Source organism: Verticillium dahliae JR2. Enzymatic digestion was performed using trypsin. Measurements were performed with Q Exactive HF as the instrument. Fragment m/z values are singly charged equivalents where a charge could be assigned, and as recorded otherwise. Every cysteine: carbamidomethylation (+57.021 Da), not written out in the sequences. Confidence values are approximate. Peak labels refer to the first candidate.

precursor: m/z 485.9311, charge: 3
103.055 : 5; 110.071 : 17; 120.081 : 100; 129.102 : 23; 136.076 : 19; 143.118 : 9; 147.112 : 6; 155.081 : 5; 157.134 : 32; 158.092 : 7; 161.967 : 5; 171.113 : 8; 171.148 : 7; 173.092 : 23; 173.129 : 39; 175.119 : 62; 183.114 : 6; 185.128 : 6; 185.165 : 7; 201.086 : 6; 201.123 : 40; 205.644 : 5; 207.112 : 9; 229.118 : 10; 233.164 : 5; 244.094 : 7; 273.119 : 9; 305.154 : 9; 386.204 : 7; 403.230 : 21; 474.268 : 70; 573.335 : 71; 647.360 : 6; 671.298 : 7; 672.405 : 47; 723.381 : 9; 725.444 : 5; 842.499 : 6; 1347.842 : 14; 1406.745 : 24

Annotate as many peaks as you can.
175.119 (y_1), 403.230 (y_3), 474.268 (y_4), 573.335 (y_5), 672.405 (y_6), 842.499 (y_8), 201.086 (b_2), 671.298 (b_8), 158.092 (y_1-NH3), 273.119 (y_2-NH3), 386.204 (y_3-NH3), 173.092 (a_2), 143.118 (int. VA-CO), 157.134 (int. AL-CO), 171.113 (int. VA), 185.128 (int. AL), 201.123 (int. EV-CO), 229.118 (int. EV), 244.094 (int. EGG)

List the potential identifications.
AEGGEVAGIVVALDR (99%)